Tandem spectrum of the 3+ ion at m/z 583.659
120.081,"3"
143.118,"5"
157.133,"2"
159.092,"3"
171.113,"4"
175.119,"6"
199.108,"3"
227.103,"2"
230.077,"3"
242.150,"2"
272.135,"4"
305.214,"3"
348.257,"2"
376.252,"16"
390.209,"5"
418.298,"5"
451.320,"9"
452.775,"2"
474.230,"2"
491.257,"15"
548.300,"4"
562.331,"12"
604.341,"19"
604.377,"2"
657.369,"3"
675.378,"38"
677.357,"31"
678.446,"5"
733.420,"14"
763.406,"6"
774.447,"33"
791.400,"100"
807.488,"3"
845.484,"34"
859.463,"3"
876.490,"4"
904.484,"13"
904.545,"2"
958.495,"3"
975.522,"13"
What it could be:
#1 (+304.21)-AWDNIAVALTTNR (99%)
Matched intensity: 86% | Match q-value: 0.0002 | Observed mass: 1747.955 Da | Order not shown by the fragments: T11-N12
Peak annotations: 175.119 y1; 390.209 y3; 491.257 y4; 604.341 y5; 675.378 y6; 774.447 y7; 845.484 y8; 376.252 b1; 562.331 b2; 677.357 b3; 791.400 b4; 904.484 b5; 975.522 b6; 272.135 y2-NH3; 474.230 y4-NH3; 657.369 y6-H2O; 958.495 b6-NH3; 348.257 a1; 763.406 a4; 876.490 a5; 143.118 internal AV-CO; 171.113 internal AV; 230.077 internal DN; 242.150 internal AVA; 159.092 immonium W; 305.214 cleaved tag

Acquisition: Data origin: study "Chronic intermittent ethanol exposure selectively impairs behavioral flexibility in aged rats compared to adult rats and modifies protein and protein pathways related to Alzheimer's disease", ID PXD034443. Species: Rattus norvegicus. Hippocampus homogenized in 8 M urea/HEPES by sonication, reduced with TCEP, alkylated with iodoacetamide, trypsin digested; TMTpro labelled, fractionated, phosphopeptides enriched for phospho runs; analysed on Q Exactive HF. Sample conditions: material: hippocampus; time: aged (70 weeks old at start); tmt mix: ethanol gavage and water gavage rats; fraction: 12. Proteins were subjected to digestion with trypsin. Spectra were acquired on Q Exactive HF.